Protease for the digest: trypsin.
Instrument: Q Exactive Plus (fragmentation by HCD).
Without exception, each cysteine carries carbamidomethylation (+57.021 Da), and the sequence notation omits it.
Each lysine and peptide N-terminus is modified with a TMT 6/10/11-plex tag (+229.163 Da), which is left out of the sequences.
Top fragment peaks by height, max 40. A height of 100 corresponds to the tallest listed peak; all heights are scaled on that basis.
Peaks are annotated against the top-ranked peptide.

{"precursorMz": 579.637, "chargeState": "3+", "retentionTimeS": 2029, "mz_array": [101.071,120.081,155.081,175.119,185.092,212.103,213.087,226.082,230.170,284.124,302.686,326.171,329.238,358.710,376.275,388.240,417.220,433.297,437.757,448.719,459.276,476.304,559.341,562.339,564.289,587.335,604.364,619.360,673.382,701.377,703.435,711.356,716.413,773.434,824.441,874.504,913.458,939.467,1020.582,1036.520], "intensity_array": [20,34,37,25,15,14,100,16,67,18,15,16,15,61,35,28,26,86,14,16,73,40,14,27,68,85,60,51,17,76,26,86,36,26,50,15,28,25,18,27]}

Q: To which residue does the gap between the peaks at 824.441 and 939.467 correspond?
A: Measured gap 115.026 versus residue mass 115.027: a match to aspartate (D).

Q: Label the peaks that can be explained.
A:
175.119 y1+
417.220 y3+
564.289 y4+
711.356 y5+
824.441 y6+
939.467 y7+
1036.520 y8+
388.240 b2+
459.276 b3+
587.335 b4+
701.377 b5+
913.458 b7+
559.341 a4+
673.382 a5+
185.092 internal-PD-CO
212.103 internal-NP
213.087 internal-PD
326.171 internal-PDI
101.071 imm(Q)
120.081 imm(F)
230.170 intact tag

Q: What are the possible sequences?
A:
  GTAQNPDIFFQNR - 99%